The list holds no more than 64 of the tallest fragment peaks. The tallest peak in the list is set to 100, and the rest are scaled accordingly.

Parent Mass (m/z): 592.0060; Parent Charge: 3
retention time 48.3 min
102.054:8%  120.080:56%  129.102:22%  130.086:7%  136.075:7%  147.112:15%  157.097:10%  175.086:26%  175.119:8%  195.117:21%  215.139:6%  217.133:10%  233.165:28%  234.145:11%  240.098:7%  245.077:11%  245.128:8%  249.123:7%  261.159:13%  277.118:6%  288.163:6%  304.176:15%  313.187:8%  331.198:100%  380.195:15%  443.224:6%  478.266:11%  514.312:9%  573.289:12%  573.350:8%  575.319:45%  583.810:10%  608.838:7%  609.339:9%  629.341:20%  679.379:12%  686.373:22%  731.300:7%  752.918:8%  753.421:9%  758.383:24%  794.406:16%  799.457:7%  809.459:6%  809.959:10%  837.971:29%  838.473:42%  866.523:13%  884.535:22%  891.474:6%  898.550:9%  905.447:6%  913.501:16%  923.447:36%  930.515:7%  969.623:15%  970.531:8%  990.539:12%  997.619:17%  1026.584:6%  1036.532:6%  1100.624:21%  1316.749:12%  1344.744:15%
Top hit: VGLFRPITLW[Oxidation]PFPSK (90%)
Cleavages seen: 12 of 14
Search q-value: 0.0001
Fragment ions:
331.198,y3
120.080,F immonium
575.319,y5
838.473,y14^2 iso1
837.971,y14^2
233.165,int LF-28
884.535,b8
129.102,a2
997.619,b9
380.195,y6-18^2
304.176,int FR
147.112,y1
969.623,a9
866.523,b8-18
261.159,int LF
679.379,y11^2
234.145,y2
478.266,y4
157.097,b2
809.959,y13^2 iso1
217.133,int PF-28
514.312,int LFRP
753.421,y12^2 iso1
752.918,y12^2
313.187,y3-18
245.128,int PF
573.350,b5
130.086,y1-17
288.163,y5^2
215.139,int IT
809.459,y13^2

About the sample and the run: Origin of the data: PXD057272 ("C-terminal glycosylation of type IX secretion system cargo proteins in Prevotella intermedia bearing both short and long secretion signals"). The sample was obtained from Prevotella intermedia ATCC 25611 = DSM 20706. The sample: strain: ATCC 25611; medium: brain-heart infusion and tryptic soy broth with hemin, vitamin K and cysteine; time: 24 h growth. Proteins were subjected to digestion with trypsin. Note that the instrument was Orbitrap Fusion Lumos.